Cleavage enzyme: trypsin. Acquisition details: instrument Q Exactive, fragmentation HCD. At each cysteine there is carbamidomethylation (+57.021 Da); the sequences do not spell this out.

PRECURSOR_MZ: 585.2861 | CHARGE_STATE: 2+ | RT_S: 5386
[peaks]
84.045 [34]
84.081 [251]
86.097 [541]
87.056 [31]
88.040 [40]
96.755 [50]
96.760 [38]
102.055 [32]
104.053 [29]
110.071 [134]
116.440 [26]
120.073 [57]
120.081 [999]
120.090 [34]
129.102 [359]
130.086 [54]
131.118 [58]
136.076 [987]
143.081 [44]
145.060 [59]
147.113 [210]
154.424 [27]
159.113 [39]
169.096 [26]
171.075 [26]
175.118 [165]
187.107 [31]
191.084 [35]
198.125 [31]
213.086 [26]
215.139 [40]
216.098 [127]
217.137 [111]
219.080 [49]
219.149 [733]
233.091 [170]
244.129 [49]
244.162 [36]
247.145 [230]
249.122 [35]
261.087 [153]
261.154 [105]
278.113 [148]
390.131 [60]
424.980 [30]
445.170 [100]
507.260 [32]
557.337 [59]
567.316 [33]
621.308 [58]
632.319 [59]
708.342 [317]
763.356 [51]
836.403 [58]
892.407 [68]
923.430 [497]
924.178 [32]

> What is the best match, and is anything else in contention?
FVSGASGGGAGFR, probable, 95%

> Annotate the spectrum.
y1 175.118, y5 507.260, y7 621.308, y8 708.342, y10 836.403, y11 923.430, b2 247.145, a2 219.149, int SGA 216.098, int VSG 244.129, immonium F 120.081

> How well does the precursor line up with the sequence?
From the calculated m/z, 585.2885, an error of -4.2 ppm follows.

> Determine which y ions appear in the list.
y1, y5, y7, y8, y10 and y11.

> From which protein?
Cubilin (TRIADDRAFT_53561, B3RPJ1, Trichoplax adhaerens), residues 2175 to 2187.

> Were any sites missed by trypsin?
There are none.